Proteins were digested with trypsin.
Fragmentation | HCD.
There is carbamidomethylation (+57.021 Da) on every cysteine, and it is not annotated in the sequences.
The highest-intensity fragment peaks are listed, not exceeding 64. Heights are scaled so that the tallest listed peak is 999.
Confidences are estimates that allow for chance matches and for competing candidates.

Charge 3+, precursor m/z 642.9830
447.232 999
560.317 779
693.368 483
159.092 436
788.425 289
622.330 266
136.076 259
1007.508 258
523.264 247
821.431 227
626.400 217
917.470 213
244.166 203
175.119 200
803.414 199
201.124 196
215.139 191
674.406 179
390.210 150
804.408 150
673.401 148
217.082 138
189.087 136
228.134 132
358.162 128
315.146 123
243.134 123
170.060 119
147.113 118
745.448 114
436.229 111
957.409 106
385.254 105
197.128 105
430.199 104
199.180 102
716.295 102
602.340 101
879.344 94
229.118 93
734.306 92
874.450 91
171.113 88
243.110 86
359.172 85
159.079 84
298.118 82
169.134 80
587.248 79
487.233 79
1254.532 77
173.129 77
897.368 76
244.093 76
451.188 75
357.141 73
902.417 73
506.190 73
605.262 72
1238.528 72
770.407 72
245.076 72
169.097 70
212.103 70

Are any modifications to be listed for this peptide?
No, none.

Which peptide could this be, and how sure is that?
SETGMVEYLEDIIGTNR 0.90

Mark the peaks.
imm. Y	136.076
internal IG	171.113
y1	175.119
a2	189.087
internal VE-CO	201.124
internal LE-CO	215.139
b2	217.082
internal VE	229.118
internal LE	243.134
internal ED	245.076
b4-H2O	357.141
internal LED	358.162
y3	390.210
y4	447.232
b5	506.190
y5	560.317
b6-H2O	587.248
b6	605.262
y6	673.401
b7-H2O	716.295
b7	734.306
y7	788.425
b8	897.368
y8	917.470
b11	1254.532

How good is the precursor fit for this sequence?
The expected m/z is 642.9753, making the error +12.0 ppm.